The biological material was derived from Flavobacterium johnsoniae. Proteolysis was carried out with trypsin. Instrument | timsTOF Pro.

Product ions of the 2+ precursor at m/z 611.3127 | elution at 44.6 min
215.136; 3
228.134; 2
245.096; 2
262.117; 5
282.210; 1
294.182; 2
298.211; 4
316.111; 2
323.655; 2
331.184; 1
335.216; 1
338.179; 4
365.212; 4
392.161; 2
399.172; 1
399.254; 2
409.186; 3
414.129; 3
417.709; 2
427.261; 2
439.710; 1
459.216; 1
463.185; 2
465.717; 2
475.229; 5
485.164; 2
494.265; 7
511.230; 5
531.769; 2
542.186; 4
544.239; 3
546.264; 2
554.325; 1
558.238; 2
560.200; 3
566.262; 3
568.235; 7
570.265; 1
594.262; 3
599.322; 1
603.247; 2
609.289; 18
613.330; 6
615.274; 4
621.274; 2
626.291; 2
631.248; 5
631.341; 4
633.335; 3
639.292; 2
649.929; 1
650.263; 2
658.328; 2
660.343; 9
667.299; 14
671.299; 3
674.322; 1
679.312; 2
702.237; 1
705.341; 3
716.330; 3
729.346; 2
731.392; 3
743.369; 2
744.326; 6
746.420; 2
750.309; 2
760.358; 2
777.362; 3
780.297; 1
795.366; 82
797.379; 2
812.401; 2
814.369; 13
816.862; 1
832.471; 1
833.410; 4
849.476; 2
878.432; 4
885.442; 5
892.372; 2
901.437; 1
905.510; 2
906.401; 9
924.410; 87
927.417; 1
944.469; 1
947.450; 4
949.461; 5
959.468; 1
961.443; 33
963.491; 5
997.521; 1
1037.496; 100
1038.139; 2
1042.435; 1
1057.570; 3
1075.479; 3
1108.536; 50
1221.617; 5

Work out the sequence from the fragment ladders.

The precursor's neutral mass is 1220.611 Da, given m/z 611.3127 and charge 2+.

With water plus a proton (19.018) as the starting point, the y ladder from the C-terminus reads:
y2 294.182: +275.164 = possibly F + K
y3 365.212: +71.030 = A
y4 494.265: +129.053 = E
y5 609.289: +115.024 = D
y6 795.366: +186.077 = W
y7 924.410: +129.044 = E
y8 1037.496: +113.086 = L/I
y9 1108.536: +71.040 = A
Interval from the last y ion to the full peptide (MH+): 113.08 = L/I

From a start of one proton (1.007), the b ions read from the N-terminal end:
b 298.211: +297.204 = an unresolved gap
b 427.261: +129.050 = E
b 613.330: +186.069 = W

That gives LALEWDEA[275.164 Da]; these steps do not settle the rest. L = Leu or Ile.

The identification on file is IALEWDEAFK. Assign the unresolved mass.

- FK: calculated 275.163, observed 275.164
Total: 1220.608 Da calculated, 1220.611 Da from the precursor.

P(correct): 99%
Explained peaks: y2 at 294.182, y3 at 365.212, y4 at 494.265, y5 at 609.289, y6 at 795.366, y7 at 924.410, y8 at 1037.496, y9 at 1108.536, b3 at 298.211, b4 at 427.261, b5 at 613.330, y6-18 at 777.362, y7-18 at 906.401, y9-17^2 at 546.264, precursor at 1221.617, DEAF internal at 463.185, LEWD internal at 544.239, EWDE internal at 560.200
Likely interfering peptide: FNFFVDDYR [z=2] - b2 at 262.117, b3 at 409.186, y4 at 568.235, y6 at 814.369, y7 at 961.443, y8 at 1075.479